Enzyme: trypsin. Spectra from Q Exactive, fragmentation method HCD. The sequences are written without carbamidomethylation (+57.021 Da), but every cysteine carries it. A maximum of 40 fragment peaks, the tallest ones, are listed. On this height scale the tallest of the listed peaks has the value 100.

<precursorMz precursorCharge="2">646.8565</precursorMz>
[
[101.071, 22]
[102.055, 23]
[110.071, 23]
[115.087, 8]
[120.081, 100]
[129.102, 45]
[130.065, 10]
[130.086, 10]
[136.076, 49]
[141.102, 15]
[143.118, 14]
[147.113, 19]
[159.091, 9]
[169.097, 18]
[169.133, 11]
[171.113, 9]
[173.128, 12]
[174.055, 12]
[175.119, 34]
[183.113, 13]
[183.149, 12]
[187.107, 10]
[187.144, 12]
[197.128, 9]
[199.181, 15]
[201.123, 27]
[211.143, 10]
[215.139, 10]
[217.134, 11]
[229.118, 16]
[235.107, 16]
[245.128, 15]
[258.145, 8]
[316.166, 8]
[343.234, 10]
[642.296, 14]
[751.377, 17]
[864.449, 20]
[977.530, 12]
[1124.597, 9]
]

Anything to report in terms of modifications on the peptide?
No modifications to list.

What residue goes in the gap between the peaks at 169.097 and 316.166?
The distance between the peaks is 147.069, which fits the residue mass of phenylalanine (F), 147.068.

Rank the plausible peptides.
APFLLNFSVER - almost certain, 99%

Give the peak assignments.
102.055  immonium E
120.081  immonium F
141.102  a2
169.097  b2
175.119  y1
316.166  b3
751.377  y6
864.449  y7
977.530  y8
1124.597  y9

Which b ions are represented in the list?
b2 and b3.

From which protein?
Transcription termination factor 3, mitochondrial (MTERF3, Q96E29), residues 247 to 257.

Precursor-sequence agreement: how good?
Theory gives m/z 646.8535; the error is then +4.6 ppm.